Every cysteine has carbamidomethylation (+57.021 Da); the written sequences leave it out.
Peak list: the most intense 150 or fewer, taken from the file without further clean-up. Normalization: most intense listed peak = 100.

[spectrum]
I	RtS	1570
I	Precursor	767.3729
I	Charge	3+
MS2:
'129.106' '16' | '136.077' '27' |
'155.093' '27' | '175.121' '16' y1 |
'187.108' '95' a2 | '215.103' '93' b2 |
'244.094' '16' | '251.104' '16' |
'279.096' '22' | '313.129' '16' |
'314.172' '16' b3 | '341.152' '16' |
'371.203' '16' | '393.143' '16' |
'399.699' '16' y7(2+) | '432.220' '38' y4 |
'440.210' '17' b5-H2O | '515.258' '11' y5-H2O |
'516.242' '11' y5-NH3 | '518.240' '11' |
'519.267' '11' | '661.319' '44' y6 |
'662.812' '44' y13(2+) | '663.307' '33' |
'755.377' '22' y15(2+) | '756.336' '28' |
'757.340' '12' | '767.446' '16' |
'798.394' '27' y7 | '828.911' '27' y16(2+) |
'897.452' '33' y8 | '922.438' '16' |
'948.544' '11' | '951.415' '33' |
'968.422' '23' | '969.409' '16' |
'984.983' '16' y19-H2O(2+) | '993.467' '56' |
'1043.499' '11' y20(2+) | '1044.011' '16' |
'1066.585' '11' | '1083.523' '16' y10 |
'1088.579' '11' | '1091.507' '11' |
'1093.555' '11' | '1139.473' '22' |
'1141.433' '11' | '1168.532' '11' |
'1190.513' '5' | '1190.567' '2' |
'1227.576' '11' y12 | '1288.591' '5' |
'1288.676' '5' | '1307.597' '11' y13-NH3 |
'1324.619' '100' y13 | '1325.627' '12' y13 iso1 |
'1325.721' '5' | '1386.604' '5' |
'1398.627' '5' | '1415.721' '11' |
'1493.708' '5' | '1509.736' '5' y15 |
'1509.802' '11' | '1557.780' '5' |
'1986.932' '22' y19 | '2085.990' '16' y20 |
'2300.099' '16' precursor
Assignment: DVVGSWFGKPGSGEVHQTAGER (confident, 99%)
Modifications: none | Precursor mass error: -0.6 ppm | Bond coverage: 12 of 21 | From protein: LIM domain-containing protein A-like isoform X2 (LOC101511316, A0A1S3DW19) | Protein's organism: Cicer arietinum | Observed mass: 2299.097 Da | Stretches of unproven order: D1-V2, G4-W6, G8-K9, G11-S12, G13-E14, Q17-T18, A19-E21

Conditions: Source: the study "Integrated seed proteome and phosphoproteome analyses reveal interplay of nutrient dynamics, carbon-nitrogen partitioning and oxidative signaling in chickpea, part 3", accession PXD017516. The material is from Cicer arietinum. Phosphoproteome study of chickpea seeds across three sequential developmental phases (nutrient synthesis, accumulation and utilization), spanning the photoheterotrophic developing seed to mature and germinating seeds. TiO2-enriched phosphopeptides from each phase were analysed in triplicate. Conditions of this sample: material: seed; extract: TiO2 phosphopeptide enrichment. Proteolysis: trypsin. The data come from TripleTOF 6600.